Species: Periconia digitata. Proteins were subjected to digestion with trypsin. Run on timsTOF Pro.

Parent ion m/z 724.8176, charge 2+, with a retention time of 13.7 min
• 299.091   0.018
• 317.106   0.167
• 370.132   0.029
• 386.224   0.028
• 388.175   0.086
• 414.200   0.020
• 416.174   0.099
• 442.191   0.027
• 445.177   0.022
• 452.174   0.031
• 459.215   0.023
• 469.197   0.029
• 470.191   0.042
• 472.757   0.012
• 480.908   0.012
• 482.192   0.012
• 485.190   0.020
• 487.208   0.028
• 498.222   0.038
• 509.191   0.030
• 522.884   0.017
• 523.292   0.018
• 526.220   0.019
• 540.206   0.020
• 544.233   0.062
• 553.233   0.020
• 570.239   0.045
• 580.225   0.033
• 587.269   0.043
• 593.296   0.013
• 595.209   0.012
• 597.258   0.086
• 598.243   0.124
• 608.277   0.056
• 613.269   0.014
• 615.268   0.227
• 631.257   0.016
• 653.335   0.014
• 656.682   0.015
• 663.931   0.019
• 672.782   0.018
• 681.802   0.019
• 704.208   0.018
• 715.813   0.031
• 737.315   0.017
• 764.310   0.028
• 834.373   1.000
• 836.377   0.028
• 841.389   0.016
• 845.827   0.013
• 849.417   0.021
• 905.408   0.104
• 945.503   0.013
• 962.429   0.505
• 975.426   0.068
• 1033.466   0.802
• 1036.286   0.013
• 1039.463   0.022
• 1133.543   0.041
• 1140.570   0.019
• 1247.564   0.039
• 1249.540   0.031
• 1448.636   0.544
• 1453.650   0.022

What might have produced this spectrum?
SNDVAGAPEMGSTGR
Estimated probability: 0.99

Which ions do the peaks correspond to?
b(3) at 317.106, b(4) at 416.174, a(5) at 459.215, b(5)-H2O at 469.197, b(5) at 487.208, b(6)-H2O at 526.220, b(6) at 544.233, b(7)-H2O at 597.258, b(7)-NH3 at 598.243, y(6) at 608.277, b(7) at 615.268, prec-H2O(2+) at 715.813, y(7) at 737.315, y(8) at 834.373, y(9) at 905.408, y(10) at 962.429, y(11) at 1033.466, y(13) at 1247.564, prec at 1448.636